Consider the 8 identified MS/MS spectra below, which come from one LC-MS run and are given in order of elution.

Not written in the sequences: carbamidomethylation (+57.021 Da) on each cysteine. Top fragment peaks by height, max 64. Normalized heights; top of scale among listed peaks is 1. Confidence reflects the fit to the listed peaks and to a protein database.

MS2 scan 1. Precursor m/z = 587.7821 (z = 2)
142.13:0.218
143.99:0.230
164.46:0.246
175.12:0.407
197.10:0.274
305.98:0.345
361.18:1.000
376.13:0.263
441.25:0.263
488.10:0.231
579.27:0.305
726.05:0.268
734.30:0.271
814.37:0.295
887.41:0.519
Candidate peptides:
* GRQVGSGGDGER, 90%
Assigned peaks:
142.13:0.218 ?
143.99:0.230 ?
164.46:0.246 ?
175.12:0.407 y1
197.10:0.274 b2-17
305.98:0.345 ?
361.18:1.000 y3
376.13:0.263 ?
441.25:0.263 b4
488.10:0.231 ?
579.27:0.305 prec-17^2
726.05:0.268 ?
734.30:0.271 y8
814.37:0.295 b9
887.41:0.519 ?

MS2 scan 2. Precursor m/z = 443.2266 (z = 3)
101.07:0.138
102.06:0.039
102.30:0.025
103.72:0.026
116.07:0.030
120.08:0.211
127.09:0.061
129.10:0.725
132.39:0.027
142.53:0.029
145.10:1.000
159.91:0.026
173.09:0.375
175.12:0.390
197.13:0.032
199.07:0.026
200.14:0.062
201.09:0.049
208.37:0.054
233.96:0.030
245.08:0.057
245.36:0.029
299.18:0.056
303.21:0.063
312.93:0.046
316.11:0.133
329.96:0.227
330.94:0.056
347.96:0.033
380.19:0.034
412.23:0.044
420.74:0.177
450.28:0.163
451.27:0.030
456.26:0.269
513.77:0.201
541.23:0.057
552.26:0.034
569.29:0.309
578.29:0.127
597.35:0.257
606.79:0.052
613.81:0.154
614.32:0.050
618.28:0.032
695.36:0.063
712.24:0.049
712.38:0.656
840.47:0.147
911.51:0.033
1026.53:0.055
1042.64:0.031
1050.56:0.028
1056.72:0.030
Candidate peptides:
* TAEDAKDFFKR, 99%
Assigned peaks:
101.07:0.138 ?
102.06:0.039 imm(E)
102.30:0.025 ?
103.72:0.026 ?
116.07:0.030 ?
120.08:0.211 imm(F)
127.09:0.061 ?
129.10:0.725 ?
132.39:0.027 ?
142.53:0.029 ?
145.10:1.000 a2
159.91:0.026 ?
173.09:0.375 b2
175.12:0.390 y1
197.13:0.032 ?
199.07:0.026 ?
200.14:0.062 internal AK
201.09:0.049 internal AE
208.37:0.054 ?
233.96:0.030 ?
245.08:0.057 internal ED
245.36:0.029 ?
299.18:0.056 y4^2
303.21:0.063 y2
312.93:0.046 ?
316.11:0.133 internal AED
329.96:0.227 ?
330.94:0.056 ?
347.96:0.033 ?
380.19:0.034 ?
412.23:0.044 y6-17^2
420.74:0.177 y6^2
450.28:0.163 y3
451.27:0.030 ?
456.26:0.269 y7^2
513.77:0.201 y8^2
541.23:0.057 ?
552.26:0.034 ?
569.29:0.309 y9-18^2
578.29:0.127 y9^2
597.35:0.257 y4
606.79:0.052 ?
613.81:0.154 y10^2
614.32:0.050 ?
618.28:0.032 ?
695.36:0.063 y5-17
712.24:0.049 ?
712.38:0.656 y5
840.47:0.147 y6
911.51:0.033 y7
1026.53:0.055 y8
1042.64:0.031 ?
1050.56:0.028 ?
1056.72:0.030 ?

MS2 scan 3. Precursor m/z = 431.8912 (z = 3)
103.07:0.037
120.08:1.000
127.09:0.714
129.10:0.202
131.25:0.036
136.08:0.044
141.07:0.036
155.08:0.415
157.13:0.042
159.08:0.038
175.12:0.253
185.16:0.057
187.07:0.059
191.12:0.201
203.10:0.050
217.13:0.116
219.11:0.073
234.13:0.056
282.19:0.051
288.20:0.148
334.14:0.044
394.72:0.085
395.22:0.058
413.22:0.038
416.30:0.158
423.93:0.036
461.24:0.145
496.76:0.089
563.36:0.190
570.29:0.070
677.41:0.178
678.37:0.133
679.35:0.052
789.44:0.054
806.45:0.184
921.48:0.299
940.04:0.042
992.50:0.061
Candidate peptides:
* GPFADENFKLR, 99%
Assigned peaks:
103.07:0.037 ?
120.08:1.000 imm(F)
127.09:0.714 a2
129.10:0.202 ?
131.25:0.036 ?
136.08:0.044 ?
141.07:0.036 ?
155.08:0.415 b2
157.13:0.042 ?
159.08:0.038 internal AD-28
175.12:0.253 y1
185.16:0.057 ?
187.07:0.059 internal AD
191.12:0.201 internal FA-28
203.10:0.050 ?
217.13:0.116 ?
219.11:0.073 internal FA
234.13:0.056 ?
282.19:0.051 y4^2
288.20:0.148 y2
334.14:0.044 internal FAD
394.72:0.085 y6-18^2
395.22:0.058 y6-17^2
413.22:0.038 ?
416.30:0.158 y3
423.93:0.036 ?
461.24:0.145 y7^2
496.76:0.089 y8^2
563.36:0.190 y4
570.29:0.070 y9^2
677.41:0.178 y5
678.37:0.133 ?
679.35:0.052 ?
789.44:0.054 y6-17
806.45:0.184 y6
921.48:0.299 y7
940.04:0.042 ?
992.50:0.061 y8

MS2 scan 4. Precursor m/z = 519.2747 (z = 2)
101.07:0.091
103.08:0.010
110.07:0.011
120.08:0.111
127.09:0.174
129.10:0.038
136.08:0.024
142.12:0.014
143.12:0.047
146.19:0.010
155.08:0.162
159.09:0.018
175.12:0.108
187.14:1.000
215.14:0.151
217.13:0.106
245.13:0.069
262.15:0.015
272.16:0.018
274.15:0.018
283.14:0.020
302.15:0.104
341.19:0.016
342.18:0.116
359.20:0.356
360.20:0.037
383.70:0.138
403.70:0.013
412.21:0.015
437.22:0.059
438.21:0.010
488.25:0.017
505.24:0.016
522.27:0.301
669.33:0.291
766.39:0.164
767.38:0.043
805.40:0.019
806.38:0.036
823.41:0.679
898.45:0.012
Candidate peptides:
* TLGPFYPSR, 99%
Assigned peaks:
101.07:0.091 ?
103.08:0.010 ?
110.07:0.011 ?
120.08:0.111 imm(F)
127.09:0.174 internal GP-28
129.10:0.038 ?
136.08:0.024 imm(Y)
142.12:0.014 ?
143.12:0.047 ?
146.19:0.010 ?
155.08:0.162 internal GP
159.09:0.018 ?
175.12:0.108 y1
187.14:1.000 a2
215.14:0.151 b2
217.13:0.106 ?
245.13:0.069 y2-17
262.15:0.015 y2
272.16:0.018 b3
274.15:0.018 ?
283.14:0.020 ?
302.15:0.104 internal GPF
341.19:0.016 y3-18
342.18:0.116 y3-17
359.20:0.356 y3
360.20:0.037 ?
383.70:0.138 y6^2
403.70:0.013 y7-17^2
412.21:0.015 y7^2
437.22:0.059 ?
438.21:0.010 ?
488.25:0.017 ?
505.24:0.016 y4-17
522.27:0.301 y4
669.33:0.291 y5
766.39:0.164 y6
767.38:0.043 ?
805.40:0.019 y7-18
806.38:0.036 y7-17
823.41:0.679 y7
898.45:0.012 ?

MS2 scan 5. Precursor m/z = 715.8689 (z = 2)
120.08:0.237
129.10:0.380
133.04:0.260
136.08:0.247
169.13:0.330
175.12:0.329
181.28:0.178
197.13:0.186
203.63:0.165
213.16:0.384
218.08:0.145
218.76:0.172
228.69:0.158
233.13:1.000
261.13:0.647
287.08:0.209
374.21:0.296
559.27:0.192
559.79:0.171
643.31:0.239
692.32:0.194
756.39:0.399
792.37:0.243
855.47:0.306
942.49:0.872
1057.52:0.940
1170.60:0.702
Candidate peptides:
* M(+15.99)LLDSVLTTHER, 99%
Assigned peaks:
120.08:0.237 ?
129.10:0.380 ?
133.04:0.260 ?
136.08:0.247 ?
169.13:0.330 ?
175.12:0.329 y1
181.28:0.178 ?
197.13:0.186 b2-64
203.63:0.165 ?
213.16:0.384 internal VL
218.08:0.145 ?
218.76:0.172 ?
228.69:0.158 ?
233.13:1.000 a2
261.13:0.647 b2
287.08:0.209 ?
374.21:0.296 b3
559.27:0.192 ?
559.79:0.171 ?
643.31:0.239 y5
692.32:0.194 ?
756.39:0.399 y6
792.37:0.243 ?
855.47:0.306 y7
942.49:0.872 y8
1057.52:0.940 y9
1170.60:0.702 y10

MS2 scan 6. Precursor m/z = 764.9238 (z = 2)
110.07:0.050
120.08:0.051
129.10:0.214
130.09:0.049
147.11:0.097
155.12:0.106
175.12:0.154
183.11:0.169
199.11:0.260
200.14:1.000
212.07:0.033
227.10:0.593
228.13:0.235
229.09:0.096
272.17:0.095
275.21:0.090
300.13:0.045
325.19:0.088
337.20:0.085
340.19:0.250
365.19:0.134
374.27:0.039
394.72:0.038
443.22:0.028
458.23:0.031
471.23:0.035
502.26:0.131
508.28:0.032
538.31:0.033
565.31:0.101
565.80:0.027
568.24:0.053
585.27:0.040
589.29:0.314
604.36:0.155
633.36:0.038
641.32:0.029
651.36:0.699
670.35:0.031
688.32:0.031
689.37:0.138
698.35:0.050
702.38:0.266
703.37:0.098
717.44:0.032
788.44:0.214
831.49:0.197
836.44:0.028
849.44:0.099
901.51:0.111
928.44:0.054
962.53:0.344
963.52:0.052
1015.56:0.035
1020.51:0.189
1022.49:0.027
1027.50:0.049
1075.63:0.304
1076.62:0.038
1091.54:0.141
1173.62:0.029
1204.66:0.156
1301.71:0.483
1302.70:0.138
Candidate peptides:
* NLPEIMNITEVKK, 99%
Assigned peaks:
110.07:0.050 ?
120.08:0.051 ?
129.10:0.214 y1-18
130.09:0.049 y1-17
147.11:0.097 y1
155.12:0.106 ?
175.12:0.154 ?
183.11:0.169 ?
199.11:0.260 internal PE-28
200.14:1.000 a2
212.07:0.033 ?
227.10:0.593 internal PE
228.13:0.235 b2
229.09:0.096 ?
272.17:0.095 ?
275.21:0.090 y2
300.13:0.045 ?
325.19:0.088 b3
337.20:0.085 ?
340.19:0.250 internal LPE
365.19:0.134 ?
374.27:0.039 y3
394.72:0.038 ?
443.22:0.028 ?
458.23:0.031 ?
471.23:0.035 internal PEIM
502.26:0.131 ?
508.28:0.032 ?
538.31:0.033 y9^2
565.31:0.101 ?
565.80:0.027 ?
568.24:0.053 ?
585.27:0.040 internal PEIMN
589.29:0.314 ?
604.36:0.155 y5
633.36:0.038 ?
641.32:0.029 ?
651.36:0.699 y11^2
670.35:0.031 ?
688.32:0.031 ?
689.37:0.138 ?
698.35:0.050 b6
702.38:0.266 ?
703.37:0.098 ?
717.44:0.032 y6
788.44:0.214 ?
831.49:0.197 y7
836.44:0.028 ?
849.44:0.099 ?
901.51:0.111 ?
928.44:0.054 ?
962.53:0.344 y8
963.52:0.052 ?
1015.56:0.035 ?
1020.51:0.189 ?
1022.49:0.027 ?
1027.50:0.049 ?
1075.63:0.304 y9
1076.62:0.038 ?
1091.54:0.141 ?
1173.62:0.029 ?
1204.66:0.156 y10
1301.71:0.483 y11
1302.70:0.138 ?

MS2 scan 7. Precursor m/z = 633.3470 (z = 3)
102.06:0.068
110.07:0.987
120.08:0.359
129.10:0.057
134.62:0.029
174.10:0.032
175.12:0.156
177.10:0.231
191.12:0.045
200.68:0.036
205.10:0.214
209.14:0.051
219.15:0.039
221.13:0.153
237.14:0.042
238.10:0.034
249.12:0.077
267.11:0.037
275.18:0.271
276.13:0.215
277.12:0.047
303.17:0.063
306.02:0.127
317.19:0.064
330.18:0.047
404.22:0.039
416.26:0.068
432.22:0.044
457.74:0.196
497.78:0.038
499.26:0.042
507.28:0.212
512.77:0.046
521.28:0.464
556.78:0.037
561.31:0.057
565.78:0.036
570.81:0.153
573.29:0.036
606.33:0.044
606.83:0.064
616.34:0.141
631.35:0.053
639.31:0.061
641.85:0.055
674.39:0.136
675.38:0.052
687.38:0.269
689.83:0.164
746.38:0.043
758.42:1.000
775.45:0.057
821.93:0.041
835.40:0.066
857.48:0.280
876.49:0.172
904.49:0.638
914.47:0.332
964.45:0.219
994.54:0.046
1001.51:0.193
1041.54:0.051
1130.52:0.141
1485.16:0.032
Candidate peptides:
* RFGTVLTEHVAAAELGAR, 99%
Assigned peaks:
102.06:0.068 imm(E)
110.07:0.987 imm(H)
120.08:0.359 imm(F)
129.10:0.057 ?
134.62:0.029 ?
174.10:0.032 ?
175.12:0.156 y1
177.10:0.231 ?
191.12:0.045 ?
200.68:0.036 ?
205.10:0.214 ?
209.14:0.051 internal HV-28
219.15:0.039 ?
221.13:0.153 ?
237.14:0.042 internal HV
238.10:0.034 ?
249.12:0.077 ?
267.11:0.037 internal EH
275.18:0.271 ?
276.13:0.215 ?
277.12:0.047 ?
303.17:0.063 y3
306.02:0.127 ?
317.19:0.064 ?
330.18:0.047 ?
404.22:0.039 ?
416.26:0.068 y4
432.22:0.044 ?
457.74:0.196 ?
497.78:0.038 y10^2
499.26:0.042 ?
507.28:0.212 ?
512.77:0.046 b9-17^2
521.28:0.464 b9^2
556.78:0.037 ?
561.31:0.057 b5
565.78:0.036 ?
570.81:0.153 b10^2
573.29:0.036 ?
606.33:0.044 b11^2
606.83:0.064 b11^2 M+1
616.34:0.141 y6
631.35:0.053 ?
639.31:0.061 ?
641.85:0.055 b12^2
674.39:0.136 b6
675.38:0.052 ?
687.38:0.269 y7
689.83:0.164 ?
746.38:0.043 ?
758.42:1.000 y8
775.45:0.057 b7
821.93:0.041 ?
835.40:0.066 ?
857.48:0.280 y9
876.49:0.172 ?
904.49:0.638 b8
914.47:0.332 ?
964.45:0.219 ?
994.54:0.046 y10
1001.51:0.193 ?
1041.54:0.051 b9
1130.52:0.141 ?
1485.16:0.032 ?
Probable co-eluting peptide: GFAFVTFESPADAKDAAR/3 at m/z 633.98, with b2 205.10, b3 276.13, y3 317.19, y4 432.22, y6 631.35, y7 746.38, y9 914.47, y10 1001.51

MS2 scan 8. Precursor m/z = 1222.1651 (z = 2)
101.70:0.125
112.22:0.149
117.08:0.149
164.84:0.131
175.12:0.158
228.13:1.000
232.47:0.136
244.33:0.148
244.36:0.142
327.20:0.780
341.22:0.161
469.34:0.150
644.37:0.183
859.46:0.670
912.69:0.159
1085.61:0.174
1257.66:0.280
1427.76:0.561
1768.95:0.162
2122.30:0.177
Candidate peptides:
* VQVLTAGSLM(+15.99)GLGDIISQQLVER, 90%
Assigned peaks:
101.70:0.125 ?
112.22:0.149 ?
117.08:0.149 ?
164.84:0.131 ?
175.12:0.158 y1
228.13:1.000 b2
232.47:0.136 ?
244.33:0.148 ?
244.36:0.142 ?
327.20:0.780 b3
341.22:0.161 internal QVL
469.34:0.150 ?
644.37:0.183 y5
859.46:0.670 y7
912.69:0.159 ?
1085.61:0.174 ?
1257.66:0.280 y11
1427.76:0.561 y13
1768.95:0.162 ?
2122.30:0.177 ?

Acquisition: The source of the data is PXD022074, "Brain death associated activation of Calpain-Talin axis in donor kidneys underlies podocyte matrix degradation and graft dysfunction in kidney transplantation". The sample was prepared from Homo sapiens. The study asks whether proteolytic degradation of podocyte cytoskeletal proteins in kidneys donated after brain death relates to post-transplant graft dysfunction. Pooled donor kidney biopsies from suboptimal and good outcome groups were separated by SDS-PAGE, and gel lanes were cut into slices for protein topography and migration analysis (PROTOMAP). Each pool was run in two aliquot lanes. Sample details: run type: fraction series; material: kidney cortex biopsy, pooled; fraction: gel slice 21. For digestion, trypsin was used. Mass spectrometer used: Q Exactive HF.